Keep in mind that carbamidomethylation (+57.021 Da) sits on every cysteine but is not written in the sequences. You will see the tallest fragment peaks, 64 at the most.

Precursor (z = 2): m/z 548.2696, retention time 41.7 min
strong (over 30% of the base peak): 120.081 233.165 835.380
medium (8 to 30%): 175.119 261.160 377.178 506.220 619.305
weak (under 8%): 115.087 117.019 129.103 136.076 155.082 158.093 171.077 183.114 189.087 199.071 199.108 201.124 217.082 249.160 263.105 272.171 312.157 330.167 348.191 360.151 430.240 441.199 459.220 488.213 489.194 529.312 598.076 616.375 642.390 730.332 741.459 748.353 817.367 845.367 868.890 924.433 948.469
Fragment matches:
m/z 175.119: y1 +R
m/z 377.178: y3 +SD
m/z 506.220: y4 +E
m/z 619.305: y5 +I
m/z 748.353: y6 +Q[Deamidated]
m/z 835.380: y7 +S
m/z 948.469: y8 +L
m/z 261.160: b2 +FL
m/z 348.191: b3 +S
m/z 158.093: y1-NH3
m/z 360.151: y3-NH3
m/z 488.213: y4-H2O
m/z 489.194: y4-NH3
m/z 730.332: y6-H2O
m/z 817.367: y7-H2O
m/z 459.220: b4-H2O
m/z 233.165: a2
m/z 183.114: internal LS-H2O
m/z 189.087: internal SQ[Deamidated]-CO
m/z 199.071: internal SQ[Deamidated]-H2O
m/z 201.124: internal LS
m/z 217.082: internal SQ[Deamidated]
m/z 312.157: internal LSQ[Deamidated]-H2O
m/z 330.167: internal LSQ[Deamidated]
m/z 120.081: immonium F
Candidate peptides:
- FLSQ[Deamidated]IESDR (0.99)
Modified residues: deamidation on Q4
Neutral mass: 1094.525 Da

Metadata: Sample source (organism): Homo sapiens. Peptides were generated by digestion with trypsin. Ions fragmented via HCD.